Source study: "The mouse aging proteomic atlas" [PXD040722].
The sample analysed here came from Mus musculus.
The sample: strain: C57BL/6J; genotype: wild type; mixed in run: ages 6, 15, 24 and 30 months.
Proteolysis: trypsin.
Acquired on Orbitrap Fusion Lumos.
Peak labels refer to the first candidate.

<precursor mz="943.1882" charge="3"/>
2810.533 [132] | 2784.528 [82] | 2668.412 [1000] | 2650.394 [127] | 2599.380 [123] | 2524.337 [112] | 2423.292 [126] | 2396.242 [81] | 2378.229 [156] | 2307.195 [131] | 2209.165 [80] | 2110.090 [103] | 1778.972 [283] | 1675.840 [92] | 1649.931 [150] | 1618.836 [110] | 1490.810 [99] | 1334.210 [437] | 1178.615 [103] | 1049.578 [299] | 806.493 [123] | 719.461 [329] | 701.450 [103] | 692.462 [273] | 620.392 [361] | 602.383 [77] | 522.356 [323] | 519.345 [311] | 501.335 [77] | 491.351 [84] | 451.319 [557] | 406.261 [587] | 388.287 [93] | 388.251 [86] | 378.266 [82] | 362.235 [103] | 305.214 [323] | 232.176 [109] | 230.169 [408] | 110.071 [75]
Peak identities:
cleaved tag 305.21
a1+ 378.27
b1+ 406.26
y1+ 451.32
a2+ 491.35
b2-H2O+ 501.34
b2+ 519.35
y2+ 522.36
b3-H2O+ 602.38
b3+ 620.39
y4+ 692.46
b4-H2O+ 701.45
b4+ 719.46
b5+ 806.49
b7+ 1049.58
b8+ 1178.62
b11+ 1490.81
y13+ 1649.93
y14+ 1778.97
Plausible peptides: {"[+304.2071]-TITVSQDEGVRPSTTMQGLAK[+304.2071]": 0.99}
Matched intensity: 55%
Backbone bonds with an ion: 11 of 20
Precursor neutral mass: 2826.543 Da
Order not shown by the fragments: Q6-D7, G9-R11, P12-Q17, G18-L19